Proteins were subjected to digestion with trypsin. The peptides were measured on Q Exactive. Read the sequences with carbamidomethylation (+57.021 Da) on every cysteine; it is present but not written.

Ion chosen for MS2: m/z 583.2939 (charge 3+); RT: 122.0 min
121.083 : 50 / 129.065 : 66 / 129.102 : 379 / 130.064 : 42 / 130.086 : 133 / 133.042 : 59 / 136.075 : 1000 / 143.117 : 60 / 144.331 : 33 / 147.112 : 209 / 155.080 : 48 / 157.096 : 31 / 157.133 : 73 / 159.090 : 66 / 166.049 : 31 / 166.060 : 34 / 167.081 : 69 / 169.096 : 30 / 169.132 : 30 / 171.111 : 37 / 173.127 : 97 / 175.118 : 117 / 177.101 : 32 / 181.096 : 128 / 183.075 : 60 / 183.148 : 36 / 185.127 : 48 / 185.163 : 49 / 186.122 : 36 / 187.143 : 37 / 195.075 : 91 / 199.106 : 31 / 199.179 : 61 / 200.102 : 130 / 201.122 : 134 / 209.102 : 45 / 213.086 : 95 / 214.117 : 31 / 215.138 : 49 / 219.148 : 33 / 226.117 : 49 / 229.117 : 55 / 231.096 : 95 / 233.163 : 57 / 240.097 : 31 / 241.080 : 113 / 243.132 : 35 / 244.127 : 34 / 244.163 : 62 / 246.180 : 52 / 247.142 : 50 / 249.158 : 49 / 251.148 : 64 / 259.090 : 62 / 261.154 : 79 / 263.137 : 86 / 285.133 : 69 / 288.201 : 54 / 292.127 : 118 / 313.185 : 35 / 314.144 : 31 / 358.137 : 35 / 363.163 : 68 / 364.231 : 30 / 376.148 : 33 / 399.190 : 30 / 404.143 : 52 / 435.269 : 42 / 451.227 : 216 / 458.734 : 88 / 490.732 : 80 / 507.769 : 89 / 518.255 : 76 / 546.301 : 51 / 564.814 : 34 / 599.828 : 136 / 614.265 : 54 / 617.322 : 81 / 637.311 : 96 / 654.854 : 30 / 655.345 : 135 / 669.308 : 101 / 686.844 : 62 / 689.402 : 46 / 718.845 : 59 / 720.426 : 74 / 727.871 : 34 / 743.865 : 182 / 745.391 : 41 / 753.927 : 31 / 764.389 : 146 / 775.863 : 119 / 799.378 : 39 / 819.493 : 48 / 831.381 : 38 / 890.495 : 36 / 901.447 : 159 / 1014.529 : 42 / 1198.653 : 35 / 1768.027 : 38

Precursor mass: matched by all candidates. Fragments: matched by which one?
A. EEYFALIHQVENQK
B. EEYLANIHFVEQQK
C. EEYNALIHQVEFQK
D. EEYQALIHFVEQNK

The answer is EEYQALIHFVEQNK, option D. b and y ions matched to peaks: 5 for A, 3 for B, 3 for C and 13 for D.

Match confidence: 99%
Assigned peaks: 129.10 (y1-H2O), 130.09 (y1-NH3), 136.08 (Y immonium), 147.11 (y1), 231.10 (a2), 241.08 (b2-H2O), 244.13 (y2-NH3), 259.09 (b2), 261.15 (y2), 313.19 (QAL internal), 363.16 (YQA internal), 364.23 (LIH internal), 404.14 (b3-H2O), 435.27 (ALIH internal), 451.23 (y7^2), 507.77 (y8^2), 518.26 (y4), 599.83 (y10^2), 617.32 (y5), 654.85 (y11-H2O^2), 655.35 (y11-NH3^2), 745.39 (y12^2), 764.39 (y6), 901.45 (y7), 1014.53 (y8), 1198.65 (y10)